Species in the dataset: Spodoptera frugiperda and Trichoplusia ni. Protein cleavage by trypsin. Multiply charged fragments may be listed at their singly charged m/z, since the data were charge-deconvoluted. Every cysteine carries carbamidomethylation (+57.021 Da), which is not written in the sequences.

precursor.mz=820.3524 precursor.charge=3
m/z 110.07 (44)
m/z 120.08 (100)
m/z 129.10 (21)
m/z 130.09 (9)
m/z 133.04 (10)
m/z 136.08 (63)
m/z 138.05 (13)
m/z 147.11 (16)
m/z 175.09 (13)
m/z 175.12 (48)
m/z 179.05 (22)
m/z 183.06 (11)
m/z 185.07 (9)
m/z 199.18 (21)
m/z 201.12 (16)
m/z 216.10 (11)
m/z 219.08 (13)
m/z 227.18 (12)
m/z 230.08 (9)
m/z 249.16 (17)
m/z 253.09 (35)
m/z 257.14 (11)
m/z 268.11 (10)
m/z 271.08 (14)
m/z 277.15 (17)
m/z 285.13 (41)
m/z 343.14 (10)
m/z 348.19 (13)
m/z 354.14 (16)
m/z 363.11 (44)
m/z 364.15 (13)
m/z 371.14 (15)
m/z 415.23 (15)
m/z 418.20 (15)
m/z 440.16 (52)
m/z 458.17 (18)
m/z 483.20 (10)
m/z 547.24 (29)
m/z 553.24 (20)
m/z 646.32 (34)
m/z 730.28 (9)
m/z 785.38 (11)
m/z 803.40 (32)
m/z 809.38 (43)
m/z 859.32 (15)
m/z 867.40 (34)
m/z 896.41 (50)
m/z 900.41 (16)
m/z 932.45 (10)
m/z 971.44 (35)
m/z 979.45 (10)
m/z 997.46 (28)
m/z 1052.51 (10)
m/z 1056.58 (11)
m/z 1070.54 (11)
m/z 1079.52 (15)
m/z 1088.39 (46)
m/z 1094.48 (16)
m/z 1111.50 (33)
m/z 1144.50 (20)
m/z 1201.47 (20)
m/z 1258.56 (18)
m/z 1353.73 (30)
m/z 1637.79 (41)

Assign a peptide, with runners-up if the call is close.
DHTFNDENDLFNTSYVENER
Conf.: confident, 99%
Not ruled out: nothing close

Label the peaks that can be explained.
y1 175.12, y3 418.20, y4 547.24, y5 646.32, y6 809.38, y7 896.41, y8 997.46, y9 1111.50, y10 1258.56, b2 253.09, b3 354.14, b6 730.28, b7 859.32, b9 1088.39, b10 1201.47, y8-H2O 979.45, y9-NH3 1094.48, b4-H2O 483.20, int(NT) 216.10, int(ND) 230.08, imm H 110.07, imm F 120.08, imm Y 136.08

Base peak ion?
What appears at m/z 120.08 is imm F, namely the immonium ion of phenylalanine.